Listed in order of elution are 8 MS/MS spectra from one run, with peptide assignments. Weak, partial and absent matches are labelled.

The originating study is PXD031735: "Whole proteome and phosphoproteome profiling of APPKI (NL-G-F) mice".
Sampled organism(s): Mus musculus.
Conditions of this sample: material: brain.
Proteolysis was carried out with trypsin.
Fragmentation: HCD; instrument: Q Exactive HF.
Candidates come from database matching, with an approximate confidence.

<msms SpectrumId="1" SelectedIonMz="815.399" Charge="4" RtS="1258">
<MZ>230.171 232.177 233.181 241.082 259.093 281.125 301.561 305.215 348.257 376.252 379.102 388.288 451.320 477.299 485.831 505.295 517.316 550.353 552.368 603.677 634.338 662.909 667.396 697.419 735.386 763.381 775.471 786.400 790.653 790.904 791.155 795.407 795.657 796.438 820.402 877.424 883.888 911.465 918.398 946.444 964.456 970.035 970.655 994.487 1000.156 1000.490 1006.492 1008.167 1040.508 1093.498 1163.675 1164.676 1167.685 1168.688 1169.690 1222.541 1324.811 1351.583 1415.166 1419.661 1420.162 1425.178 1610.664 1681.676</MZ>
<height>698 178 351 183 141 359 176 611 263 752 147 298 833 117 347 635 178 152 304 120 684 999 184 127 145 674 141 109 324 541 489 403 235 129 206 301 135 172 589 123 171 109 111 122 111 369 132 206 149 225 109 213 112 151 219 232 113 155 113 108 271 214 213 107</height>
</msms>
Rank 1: (tmtpro)-AEEEGGSEEEGSDRS(ph)PQESK(tmtpro)K(tmtpro) picked at isotope +1
Match confidence: confident, 99%
Lower-ranked matches: none found
Peaks accounted for: 451.320 (y1); 970.655 (y3); 485.831 (y3 2+); 550.353 (y4 2+); 1324.811 (y6); 662.909 (y6 2+); 376.252 (b1); 505.295 (b2); 634.338 (b3); 763.381 (b4); 820.402 (b5); 877.424 (b6); 964.456 (b7); 1093.498 (b8); 1222.541 (b9); 1351.583 (b10); 1610.664 (b13); 883.888 (b14 2+); 697.419 (y7-H3PO4 2+); 775.471 (y8-H3PO4 2+); 946.444 (b7-H2O); 918.398 (b15-H3PO4 2+); 348.257 (a1); 477.299 (a2); 735.386 (a4); 790.653 (precursor-H3PO4 4+); 241.082 (int EE-H2O); 259.093 (int EE); 305.215 (tag ion); 790.904 (precursor-H3PO4 4+ iso1); 791.155 (precursor-H3PO4 4+ iso2)

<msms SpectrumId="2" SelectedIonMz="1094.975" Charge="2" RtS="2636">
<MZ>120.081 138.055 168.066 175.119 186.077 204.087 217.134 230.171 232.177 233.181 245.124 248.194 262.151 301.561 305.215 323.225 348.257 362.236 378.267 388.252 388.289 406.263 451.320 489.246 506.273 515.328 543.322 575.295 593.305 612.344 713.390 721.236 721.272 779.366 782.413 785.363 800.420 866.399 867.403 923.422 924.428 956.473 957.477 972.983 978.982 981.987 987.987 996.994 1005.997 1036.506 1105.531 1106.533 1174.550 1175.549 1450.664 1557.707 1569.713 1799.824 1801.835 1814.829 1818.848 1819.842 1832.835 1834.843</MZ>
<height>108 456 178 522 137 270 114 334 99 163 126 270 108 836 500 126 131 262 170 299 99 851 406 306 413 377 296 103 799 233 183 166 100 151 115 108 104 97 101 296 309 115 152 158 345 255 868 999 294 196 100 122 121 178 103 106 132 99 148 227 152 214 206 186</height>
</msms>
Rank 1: (tmtpro)-THS(ph)TSSS(ph)IGSGESPFSR picked at isotope +1
Match confidence: possible, 55%
Lower-ranked matches: (tmtpro)-THSTSS(ph)S(ph)IGSGESPFSR picked at isotope +1, unlikely, 10%; (tmtpro)-THST(ph)SSS(ph)IGSGESPFSR picked at isotope +1, unlikely, 10%; (tmtpro)-THSTS(ph)SS(ph)IGSGESPFSR picked at isotope +1, unlikely, 10%
The site of the modification is ambiguous.
Peaks accounted for for the first candidate: 175.119 (y1); 262.151 (y2); 506.273 (y4); 593.305 (y5); 779.366 (y7); 866.399 (y8); 923.422 (y9); 1036.506 (y10); 406.263 (b1); 543.322 (b2); 245.124 (y2-NH3); 489.246 (y4-NH3); 575.295 (y5-H2O); 1105.531 (y11-H3PO4); 612.344 (b3-H3PO4); 713.390 (b4-H3PO4); 800.420 (b5-H3PO4); 378.267 (a1); 515.328 (a2); 120.081 (immonium F); 305.215 (tag ion); 867.403 (y8 iso1); 924.428 (y9 iso1); 1106.533 (y11-H3PO4 iso1)

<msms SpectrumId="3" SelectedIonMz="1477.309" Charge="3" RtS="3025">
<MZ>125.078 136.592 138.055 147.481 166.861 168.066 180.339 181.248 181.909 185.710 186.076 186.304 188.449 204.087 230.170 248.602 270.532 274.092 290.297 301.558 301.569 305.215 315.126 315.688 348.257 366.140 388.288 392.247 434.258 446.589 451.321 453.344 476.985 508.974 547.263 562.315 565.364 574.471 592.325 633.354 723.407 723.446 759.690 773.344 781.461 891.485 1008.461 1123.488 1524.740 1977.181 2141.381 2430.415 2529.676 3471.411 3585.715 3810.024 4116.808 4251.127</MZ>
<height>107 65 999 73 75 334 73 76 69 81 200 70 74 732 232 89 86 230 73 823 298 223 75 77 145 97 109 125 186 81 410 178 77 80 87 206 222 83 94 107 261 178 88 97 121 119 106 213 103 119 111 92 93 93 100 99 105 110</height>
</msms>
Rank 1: (tmtpro)-EQAEMDDADNS(ph)EK(tmtpro)S(ph)VNEEN(deam)GEVSEDQSQNK(tmtpro) picked at isotope +1
Match confidence: possible, 60%
Lower-ranked matches: (tmtpro)-EQAEMDDADN(deam)S(ph)EK(tmtpro)S(ph)VNEENGEVSEDQSQNK(tmtpro) picked at isotope +1, unlikely, 10%; (tmtpro)-EQAEMDDADNS(ph)EK(tmtpro)S(ph)VN(deam)EENGEVSEDQSQNK(tmtpro) picked at isotope +1, unlikely, 10%; something unlisted, unlikely, 20%
Peaks accounted for for the first candidate: 451.321 (y1); 565.364 (y2); 1524.740 (y11); 434.258 (b1); 562.315 (b2); 633.354 (b3); 1008.461 (b6); 1123.488 (b7); 891.485 (y5-NH3); 305.215 (tag ion)

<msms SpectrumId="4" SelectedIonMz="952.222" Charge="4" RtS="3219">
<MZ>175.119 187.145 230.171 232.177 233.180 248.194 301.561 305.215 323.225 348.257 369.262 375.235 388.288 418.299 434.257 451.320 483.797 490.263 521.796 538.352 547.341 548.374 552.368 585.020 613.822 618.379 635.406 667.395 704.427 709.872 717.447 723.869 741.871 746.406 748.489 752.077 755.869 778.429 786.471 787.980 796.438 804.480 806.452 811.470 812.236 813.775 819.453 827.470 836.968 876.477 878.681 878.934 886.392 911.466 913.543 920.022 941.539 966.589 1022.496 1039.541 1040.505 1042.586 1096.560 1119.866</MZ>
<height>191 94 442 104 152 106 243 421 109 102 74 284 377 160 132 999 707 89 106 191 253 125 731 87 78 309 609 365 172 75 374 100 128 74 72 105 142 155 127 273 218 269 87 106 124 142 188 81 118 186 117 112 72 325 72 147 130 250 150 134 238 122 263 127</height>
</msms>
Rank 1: (tmtpro)-K(tmtpro)NDGVK(tmtpro)ES(ph)S(ph)ESTNTTIEDEDTK(tmtpro) picked at isotope +2
Match confidence: unlikely, 10%
Lower-ranked matches: (tmtpro)-K(tmtpro)NDGVK(tmtpro)ESS(ph)ES(ph)TNTTIEDEDTK(tmtpro) picked at isotope +2, unlikely, 10%; (tmtpro)-K(tmtpro)NDGVK(tmtpro)ES(ph)SES(ph)TNTTIEDEDTK(tmtpro) picked at isotope +2, unlikely, 10%; (tmtpro)-K(tmtpro)NDGVK(tmtpro)ESSES(ph)TNT(ph)TIEDEDTK(tmtpro) picked at isotope +2, unlikely, 5%; something unlisted, likely, 65%
The site of the modification is ambiguous.
Peaks accounted for for the first candidate: 451.320 (y1); 552.368 (y2); 667.395 (y3); 796.438 (y4); 911.466 (y5); 1040.505 (y6); 369.262 (b1 2+); 966.589 (b3); 483.797 (b3 2+); 778.429 (y4-H2O); 1022.496 (y6-H2O); 704.427 (int DGVK(tmtpro)); 305.215 (tag ion)

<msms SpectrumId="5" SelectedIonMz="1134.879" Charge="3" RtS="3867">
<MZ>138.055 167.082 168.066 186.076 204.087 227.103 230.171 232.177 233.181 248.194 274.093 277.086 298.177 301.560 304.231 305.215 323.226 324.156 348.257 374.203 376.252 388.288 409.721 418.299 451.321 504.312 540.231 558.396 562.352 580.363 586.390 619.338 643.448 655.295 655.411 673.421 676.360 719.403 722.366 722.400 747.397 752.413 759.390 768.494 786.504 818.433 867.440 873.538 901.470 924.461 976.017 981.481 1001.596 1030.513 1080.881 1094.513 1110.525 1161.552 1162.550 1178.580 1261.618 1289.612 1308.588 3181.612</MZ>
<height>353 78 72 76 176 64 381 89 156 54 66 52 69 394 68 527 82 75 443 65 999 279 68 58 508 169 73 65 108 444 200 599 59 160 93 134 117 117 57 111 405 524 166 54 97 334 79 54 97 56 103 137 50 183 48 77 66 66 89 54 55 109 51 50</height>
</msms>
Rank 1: (tmtpro)-AQDGAAM(ox)EMQPLK(tmtpro)S(ph)EEGGDGDEK(tmtpro) picked at isotope +1
Match confidence: likely, 80%
Lower-ranked matches: (tmtpro)-AQDGAAMEM(ox)QPLK(tmtpro)S(ph)EEGGDGDEK(tmtpro) picked at isotope +1, unlikely, 15%
The site of the modification is ambiguous.
Peaks accounted for for the first candidate: 451.321 (y1); 580.363 (y2); 752.413 (y4); 867.440 (y5); 924.461 (y6); 981.481 (y7); 1110.525 (y8); 376.252 (b1); 504.312 (b2); 619.338 (b3); 676.360 (b4); 747.397 (b5); 818.433 (b6); 1094.513 (b8); 562.352 (y2-H2O); 1308.588 (y10-H3PO4); 976.017 (y13-H3PO4 2+); 901.470 (b7-CH4SO); 1030.513 (b8-CH4SO); 1161.552 (b9-CH4SO); 1289.612 (b10-CH4SO); 348.257 (a1); 719.403 (a5); 277.086 (int M(ox)E); 643.448 (int PLK(tmtpro)); 305.215 (tag ion); 1162.550 (b9-CH4SO iso1)

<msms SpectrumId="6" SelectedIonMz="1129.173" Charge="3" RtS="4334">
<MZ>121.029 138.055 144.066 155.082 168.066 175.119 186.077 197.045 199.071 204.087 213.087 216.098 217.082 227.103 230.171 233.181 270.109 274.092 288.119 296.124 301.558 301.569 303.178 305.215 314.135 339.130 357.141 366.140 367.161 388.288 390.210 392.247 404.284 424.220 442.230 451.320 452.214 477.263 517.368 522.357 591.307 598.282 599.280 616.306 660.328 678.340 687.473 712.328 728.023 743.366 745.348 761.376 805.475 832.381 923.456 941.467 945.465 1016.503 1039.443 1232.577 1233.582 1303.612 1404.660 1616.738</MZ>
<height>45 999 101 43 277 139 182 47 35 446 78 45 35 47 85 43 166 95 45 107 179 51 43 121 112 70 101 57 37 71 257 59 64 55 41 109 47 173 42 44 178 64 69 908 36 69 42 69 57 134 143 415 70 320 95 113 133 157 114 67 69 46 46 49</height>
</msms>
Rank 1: (tmtpro)-GDGGST(ph)PTPGDSLQNPDTASEALSEPESQR picked at isotope +1
Match confidence: likely, 80%
Lower-ranked matches: (tmtpro)-GDGGST(ph)PTPGDSLQN(deam)PDTASEALSEPESQR, unlikely, 5%; (tmtpro)-GDGGSTPT(ph)PGDSLQNPDTASEALSEPESQR picked at isotope +1, unlikely, 5%
Peaks accounted for for the first candidate: 175.119 (y1); 303.178 (y2); 390.210 (y3); 616.306 (y5); 745.348 (y6); 832.381 (y7); 945.465 (y8); 1016.503 (y9); 1232.577 (y11); 1303.612 (y12); 1404.660 (y13); 1616.738 (y15); 477.263 (b2); 591.307 (b4); 678.340 (b5); 599.280 (y5-NH3); 660.328 (b5-H2O); 761.376 (b6-H3PO4); 1039.443 (b8-H2O); 155.082 (int PG); 199.071 (int DT-H2O); 213.087 (int PD); 216.098 (int SQ); 217.082 (int DT); 227.103 (int EP); 270.109 (int PGD); 288.119 (int DTA); 296.124 (int PDT-H2O); 314.135 (int PDT); 357.141 (int PGDS); 598.282 (int PGDSLQ); 305.215 (tag ion); 1233.582 (y11 iso1)

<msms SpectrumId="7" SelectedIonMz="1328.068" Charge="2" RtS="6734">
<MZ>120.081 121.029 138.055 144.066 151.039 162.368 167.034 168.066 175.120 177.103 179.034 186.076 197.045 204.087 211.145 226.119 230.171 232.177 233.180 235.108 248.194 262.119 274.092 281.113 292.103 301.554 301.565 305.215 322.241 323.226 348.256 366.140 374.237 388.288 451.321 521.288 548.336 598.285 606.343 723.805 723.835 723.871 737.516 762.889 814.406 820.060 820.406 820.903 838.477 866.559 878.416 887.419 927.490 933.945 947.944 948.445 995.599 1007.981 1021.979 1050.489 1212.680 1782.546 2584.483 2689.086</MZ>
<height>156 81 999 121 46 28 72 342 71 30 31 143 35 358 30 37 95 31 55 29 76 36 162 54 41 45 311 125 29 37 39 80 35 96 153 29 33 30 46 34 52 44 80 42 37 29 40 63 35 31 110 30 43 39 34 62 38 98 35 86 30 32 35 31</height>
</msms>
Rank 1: (tmtpro)-K(tmtpro)EESEES(ph)DDDM(ox)GFGLFD picked at isotope +1
Match confidence: likely, 75%
Lower-ranked matches: something unlisted, unlikely, 25%
Peaks accounted for: 281.113 (y2); 598.285 (y5); 737.516 (b1); 866.559 (b2); 995.599 (b3); 762.889 (b8-H3PO4 2+); 820.406 (b9-H3PO4 2+); 120.081 (immonium F); 305.215 (tag ion); 820.903 (b9-H3PO4 2+ iso1)

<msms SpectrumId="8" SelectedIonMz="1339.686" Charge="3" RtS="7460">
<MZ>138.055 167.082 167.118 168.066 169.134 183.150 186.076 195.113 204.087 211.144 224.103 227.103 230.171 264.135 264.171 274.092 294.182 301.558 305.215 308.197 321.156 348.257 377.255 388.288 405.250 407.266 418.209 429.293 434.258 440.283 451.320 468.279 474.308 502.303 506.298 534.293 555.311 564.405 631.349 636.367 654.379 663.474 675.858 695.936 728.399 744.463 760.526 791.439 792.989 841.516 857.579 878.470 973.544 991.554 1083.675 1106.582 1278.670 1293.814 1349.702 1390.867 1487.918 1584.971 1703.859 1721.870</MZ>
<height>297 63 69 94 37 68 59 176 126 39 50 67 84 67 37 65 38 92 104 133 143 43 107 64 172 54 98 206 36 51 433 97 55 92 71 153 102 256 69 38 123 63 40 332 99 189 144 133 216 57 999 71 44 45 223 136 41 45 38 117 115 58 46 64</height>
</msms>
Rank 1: (tmtpro)-YSVHSIDTAATSTT(ph)PPGS(ph)PPPPPPLPEPPVLK(tmtpro) picked at isotope +1
Match confidence: possible, 40%
Lower-ranked matches: (tmtpro)-YSVHSIDTAATS(ph)TTPPGS(ph)PPPPPPLPEPPVLK(tmtpro) picked at isotope +1, unlikely, 15%; (tmtpro)-YSVHSIDTAAT(ph)STTPPGS(ph)PPPPPPLPEPPVLK(tmtpro) picked at isotope +1, unlikely, 10%; (tmtpro)-YSVHSIDTAATST(ph)TPPGS(ph)PPPPPPLPEPPVLK(tmtpro) picked at isotope +1, unlikely, 10%; something unlisted, unlikely, 25%
The site of the modification is ambiguous.
Peaks accounted for for the first candidate: 451.320 (y1); 564.405 (y2); 663.474 (y3); 760.526 (y4); 857.579 (y5); 429.293 (y5 2+); 1083.675 (y7); 1293.814 (y9); 1390.867 (y10); 695.936 (y10 2+); 1487.918 (y11); 744.463 (y11 2+); 1584.971 (y12); 792.989 (y12 2+); 841.516 (y13 2+); 973.544 (y15 2+); 468.279 (b1); 555.311 (b2); 654.379 (b3); 791.439 (b4); 878.470 (b5); 991.554 (b6); 1106.582 (b7); 1278.670 (b9); 1349.702 (b10); 636.367 (b3-H2O); 1721.870 (b14-H3PO4); 440.283 (a1); 167.118 (int PP-CO); 183.150 (int PL-CO); 195.113 (int PP); 211.144 (int PL); 227.103 (int PE); 294.182 (int PPV); 308.197 (int PPL); 405.250 (int PPPL); 407.266 (int PPVL); 502.303 (int PPPPL); 534.293 (int PPLPE); 631.349 (int PPPLPE); 305.215 (tag ion)